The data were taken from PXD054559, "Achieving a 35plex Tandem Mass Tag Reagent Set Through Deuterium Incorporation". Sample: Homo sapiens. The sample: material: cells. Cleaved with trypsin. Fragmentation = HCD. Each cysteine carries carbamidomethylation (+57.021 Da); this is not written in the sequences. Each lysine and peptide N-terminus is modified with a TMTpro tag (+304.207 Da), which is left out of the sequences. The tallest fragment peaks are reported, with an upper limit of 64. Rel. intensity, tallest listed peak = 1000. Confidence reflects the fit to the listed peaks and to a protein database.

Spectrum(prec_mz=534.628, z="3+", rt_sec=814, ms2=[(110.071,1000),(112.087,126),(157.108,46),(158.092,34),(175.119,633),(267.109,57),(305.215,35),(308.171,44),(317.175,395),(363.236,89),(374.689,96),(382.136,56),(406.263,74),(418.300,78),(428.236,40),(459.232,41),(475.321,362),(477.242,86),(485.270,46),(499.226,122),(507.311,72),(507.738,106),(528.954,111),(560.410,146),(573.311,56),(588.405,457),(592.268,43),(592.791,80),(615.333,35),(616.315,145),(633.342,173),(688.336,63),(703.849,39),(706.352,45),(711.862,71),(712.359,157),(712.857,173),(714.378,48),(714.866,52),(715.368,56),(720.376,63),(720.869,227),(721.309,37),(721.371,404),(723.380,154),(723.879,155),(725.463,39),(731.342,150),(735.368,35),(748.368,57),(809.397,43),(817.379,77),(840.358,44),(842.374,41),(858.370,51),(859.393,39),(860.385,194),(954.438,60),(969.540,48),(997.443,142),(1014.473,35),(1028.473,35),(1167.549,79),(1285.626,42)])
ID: LGIHEDSTNRR
Est. probability: 99%
Other contenders: none close
Formula: C60[13C]7H113N21[15N]2O22
Cleavages seen: 7 of 10
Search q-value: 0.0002
From protein: Heat shock protein HSP 90-beta (HSP90AB1, P08238)
Location: 439-449
Taxon: Homo sapiens
Precursor neutral mass: 1600.862 Da
Order not fixed by the main ion series: S7-R10
Annotated peaks: imm. H (110.071) | imm. R-NH3 (112.087) | y_1-H2O (157.108) | y_1-NH3 (158.092) | y_1 (175.119) | internal-HE (267.109) | tag ion (305.215) | y_5-H2O++ (308.171) | y_5++ (317.175) | b_4++ (363.236) | y_6++ (374.689) | internal-HED (382.136) | b_1 (418.300) | y_3-NH3 (428.236) | internal-STNR (459.232) | b_2 (475.321) | b_6++ (485.270) | y_8-NH3++ (499.226) | y_8++ (507.738) | precursor-NH3+++ (528.954) | a_3 (560.410) | b_3 (588.405) | y_10++ (592.791) | y_5-H2O (615.333) | y_5-NH3 (616.315) | y_5 (633.342) | b_10++ (714.378) | b_4 (725.463) | y_6-NH3 (731.342) | y_6 (748.368) | y_7-H2O (859.393) | y_7-NH3 (860.385) | b_6 (969.540) | y_8-NH3 (997.443) | y_8 (1014.473) | y_10-NH3 (1167.549)